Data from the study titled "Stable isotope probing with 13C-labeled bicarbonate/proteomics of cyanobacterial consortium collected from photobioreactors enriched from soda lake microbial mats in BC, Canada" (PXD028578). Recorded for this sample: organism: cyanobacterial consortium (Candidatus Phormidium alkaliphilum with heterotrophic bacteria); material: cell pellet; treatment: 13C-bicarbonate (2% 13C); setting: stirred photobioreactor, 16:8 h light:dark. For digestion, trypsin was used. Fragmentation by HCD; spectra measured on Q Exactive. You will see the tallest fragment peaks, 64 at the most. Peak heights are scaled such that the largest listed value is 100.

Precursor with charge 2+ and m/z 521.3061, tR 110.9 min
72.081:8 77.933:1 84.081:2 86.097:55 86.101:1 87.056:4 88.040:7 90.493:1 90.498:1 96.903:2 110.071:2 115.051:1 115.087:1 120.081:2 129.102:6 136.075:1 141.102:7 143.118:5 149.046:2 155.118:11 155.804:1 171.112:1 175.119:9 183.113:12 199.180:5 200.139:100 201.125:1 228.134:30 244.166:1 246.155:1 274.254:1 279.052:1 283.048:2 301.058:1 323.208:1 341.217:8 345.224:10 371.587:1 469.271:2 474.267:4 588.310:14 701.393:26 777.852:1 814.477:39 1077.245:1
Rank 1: NILLNEGIR
Certainty: 0.80
Could also be: NLLLNEGIR, 0.15
The I/L forms fit the peaks equally well.
Measured neutral mass: 1040.598 Da
What each peak is for the leading candidate: 86.097 imm(L/I), 87.056 a1, 143.118 int GI-CO, 171.112 int GI, 175.119 y1, 200.139 a2, 228.134 b2, 323.208 b3-H2O, 341.217 b3, 345.224 y3, 474.267 y4, 588.310 y5, 701.393 y6, 814.477 y7